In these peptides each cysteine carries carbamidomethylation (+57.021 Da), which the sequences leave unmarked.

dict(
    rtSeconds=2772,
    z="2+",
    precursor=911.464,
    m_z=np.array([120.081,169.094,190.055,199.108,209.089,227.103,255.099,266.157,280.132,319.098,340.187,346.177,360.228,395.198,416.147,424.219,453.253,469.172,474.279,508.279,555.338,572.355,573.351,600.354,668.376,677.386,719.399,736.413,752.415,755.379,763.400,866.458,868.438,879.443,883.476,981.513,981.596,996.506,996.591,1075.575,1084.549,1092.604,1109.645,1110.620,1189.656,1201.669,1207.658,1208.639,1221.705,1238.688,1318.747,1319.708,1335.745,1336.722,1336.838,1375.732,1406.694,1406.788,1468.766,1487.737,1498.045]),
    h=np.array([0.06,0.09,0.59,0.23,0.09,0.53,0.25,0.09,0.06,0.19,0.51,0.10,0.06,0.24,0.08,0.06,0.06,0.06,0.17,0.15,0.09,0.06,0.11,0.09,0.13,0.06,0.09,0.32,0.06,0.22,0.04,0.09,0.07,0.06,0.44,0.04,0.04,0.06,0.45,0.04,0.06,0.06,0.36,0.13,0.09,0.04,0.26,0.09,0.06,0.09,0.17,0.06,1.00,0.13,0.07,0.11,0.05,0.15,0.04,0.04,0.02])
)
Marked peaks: 360.228 -> y3 +GRK, 474.279 -> y4 +N, 573.351 -> y5 +V, 736.413 -> y6 +Y, 883.476 -> y7 +F, 1109.645 -> y9 +LL, 1238.688 -> y10 +E, 1335.745 -> y11 +P, 668.376 -> y11++, 1406.788 -> y12 +A, 752.415 -> y13++ +P, 190.055 -> b1 +[+42.0106]-M[+15.9949], 319.098 -> b2 +E, 416.147 -> b3 +P, 866.458 -> y7-NH3, 1092.604 -> y9-NH3, 255.099 -> b2-CH4SO, 469.172 -> b4-H2O, 199.108 -> int EP-CO, 227.103 -> int EP, 340.187 -> int PEL, 508.279 -> int PAPEL, 763.400 -> int PELLFY, 120.081 -> F immonium
Proposed peptide: [+42.0106]-M[+15.9949]EPAPELLFYVNGRK [0.99]
Monoisotopic mass: 1820.9131 Da
Intensity explained: 62%
Backbone bonds with an ion: 11 of 14
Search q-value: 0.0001
Protein match: Aldehyde oxidase 1 (AOX1, P80456)
Observed mass: 1820.913 Da
Stretches of unproven order: G13-K15

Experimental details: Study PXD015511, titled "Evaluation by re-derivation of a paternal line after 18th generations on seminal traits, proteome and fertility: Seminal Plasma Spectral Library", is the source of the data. The sample analysed here came from Oryctolagus cuniculus. Pooled seminal plasma was resolved by 1D SDS-PAGE into 5 slices, in-gel trypsin digested, and analysed by nano-LC (C18, 30 min gradient) on a TripleTOF 5600 in data-dependent acquisition for a spectral library. The proteins were cleaved with trypsin. Spectra were acquired on TripleTOF 5600.